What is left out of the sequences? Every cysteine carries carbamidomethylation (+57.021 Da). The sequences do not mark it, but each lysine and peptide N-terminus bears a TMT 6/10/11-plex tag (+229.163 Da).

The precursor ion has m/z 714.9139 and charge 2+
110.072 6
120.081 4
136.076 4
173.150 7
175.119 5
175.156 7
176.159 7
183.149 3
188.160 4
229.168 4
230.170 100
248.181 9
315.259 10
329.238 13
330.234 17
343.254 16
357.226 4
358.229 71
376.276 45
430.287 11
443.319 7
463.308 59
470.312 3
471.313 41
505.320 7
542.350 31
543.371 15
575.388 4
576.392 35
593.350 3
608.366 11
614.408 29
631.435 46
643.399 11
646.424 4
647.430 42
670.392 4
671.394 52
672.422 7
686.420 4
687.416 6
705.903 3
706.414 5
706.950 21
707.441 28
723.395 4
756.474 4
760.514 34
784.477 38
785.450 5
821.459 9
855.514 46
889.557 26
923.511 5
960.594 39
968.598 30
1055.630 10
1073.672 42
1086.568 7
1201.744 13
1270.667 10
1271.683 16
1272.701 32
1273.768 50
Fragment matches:
376.276,y1 +K
608.366,y3 +MT
723.395,y4 +D
923.511,y6 +SL
1086.568,y7 +Y
343.254,b1 +I
593.350,b3 +YS
821.459,b5 +LD
315.259,a1
705.903,p-H2O^2
136.076,imm Y
230.170,tag ion
Possible sequences:
* IYSLDMTK, 0.90
Calculated mass: 1427.8100 Da
Error: +2.3 ppm
Backbone bonds with an ion: 6 of 7
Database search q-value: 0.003
Protein's organism: Rattus norvegicus
Measured neutral mass: 1427.813 Da
Order not shown by the fragments: M6-T7

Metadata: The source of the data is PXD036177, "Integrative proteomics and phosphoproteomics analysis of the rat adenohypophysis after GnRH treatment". Sample origin: Rattus norvegicus. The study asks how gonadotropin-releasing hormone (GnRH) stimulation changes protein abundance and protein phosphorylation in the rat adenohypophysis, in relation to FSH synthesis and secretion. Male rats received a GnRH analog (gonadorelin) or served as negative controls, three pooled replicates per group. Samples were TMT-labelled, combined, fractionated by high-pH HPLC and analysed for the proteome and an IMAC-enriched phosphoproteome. Digestion of the proteins employed trypsin. The mass spectrometer used was Q Exactive HF, with HCD as the fragmentation method.